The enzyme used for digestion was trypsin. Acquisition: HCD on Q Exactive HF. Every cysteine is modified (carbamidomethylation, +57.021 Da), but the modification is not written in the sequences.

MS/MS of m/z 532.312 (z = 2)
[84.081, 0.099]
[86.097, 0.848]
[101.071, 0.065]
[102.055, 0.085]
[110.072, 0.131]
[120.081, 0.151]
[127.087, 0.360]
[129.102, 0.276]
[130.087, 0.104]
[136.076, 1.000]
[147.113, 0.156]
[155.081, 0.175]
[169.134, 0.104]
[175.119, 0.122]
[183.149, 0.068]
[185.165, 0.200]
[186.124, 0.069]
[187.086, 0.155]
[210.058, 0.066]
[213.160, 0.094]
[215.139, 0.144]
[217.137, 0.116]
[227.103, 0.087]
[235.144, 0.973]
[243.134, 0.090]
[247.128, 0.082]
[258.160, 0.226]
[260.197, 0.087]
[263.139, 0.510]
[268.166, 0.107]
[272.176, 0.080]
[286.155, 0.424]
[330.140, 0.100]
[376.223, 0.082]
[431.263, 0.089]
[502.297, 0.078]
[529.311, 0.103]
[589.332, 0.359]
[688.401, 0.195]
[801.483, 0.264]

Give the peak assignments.
147.113	y1+ +K
260.197	y2+ +I
431.263	y4+ +GN
502.297	y5+ +A
589.332	y6+ +S
688.401	y7+ +V
801.483	y8+ +L
263.139	b2+ +YV
376.223	b3+ +L
129.102	y1-H2O+
130.087	y1-NH3+
235.144	a2+
185.165	VL-CO internal
213.160	VL internal
330.140	SAGN internal
84.081	immonium K-NH3
86.097	immonium L/I
136.076	immonium Y

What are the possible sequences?
YVLVSAGNIK - near certain, 99%

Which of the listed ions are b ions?
b2 and b3.